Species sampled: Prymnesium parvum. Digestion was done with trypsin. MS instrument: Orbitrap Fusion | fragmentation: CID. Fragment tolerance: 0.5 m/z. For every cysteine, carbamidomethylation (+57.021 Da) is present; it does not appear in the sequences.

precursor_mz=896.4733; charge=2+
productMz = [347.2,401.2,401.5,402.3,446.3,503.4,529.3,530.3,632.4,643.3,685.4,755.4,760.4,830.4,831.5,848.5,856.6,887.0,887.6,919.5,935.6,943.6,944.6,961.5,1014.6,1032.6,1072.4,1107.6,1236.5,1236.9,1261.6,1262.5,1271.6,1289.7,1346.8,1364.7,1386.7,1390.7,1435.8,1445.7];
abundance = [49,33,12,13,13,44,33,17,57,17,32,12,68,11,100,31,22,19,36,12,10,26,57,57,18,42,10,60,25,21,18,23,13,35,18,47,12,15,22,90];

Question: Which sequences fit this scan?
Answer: AIATAQEYLAQEGVSLK (confidence 0.99)

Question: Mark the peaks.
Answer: y3 = 347.2; y4 = 446.3; y5 = 503.4; y6 = 632.4; b7 = 685.4; y7 = 760.4; b8-18 = 830.4; y8 = 831.5; b8 = 848.5; p-18^2 = 887.6; b9-18 = 943.6; y9 = 944.6; b9 = 961.5; b10-18 = 1014.6; b10 = 1032.6; y10 = 1107.6; y11 = 1236.9; b12-18 = 1271.6; b12 = 1289.7; b13 or y12-18 = 1346.8; y12 = 1364.7; y13 = 1435.8; b14 = 1445.7

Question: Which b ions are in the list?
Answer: b7, b8, b9, b10, b12 and b14.

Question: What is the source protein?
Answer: DNA/RNA-binding protein Alba-like domain-containing protein (AB1Y20_000557, A0AB34KAF1), residues 218 to 234.

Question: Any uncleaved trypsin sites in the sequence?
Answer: No, none.

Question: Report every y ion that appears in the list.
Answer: y3, y4, y5, y6, y7, y8, y9, y10, y11, y12 and y13.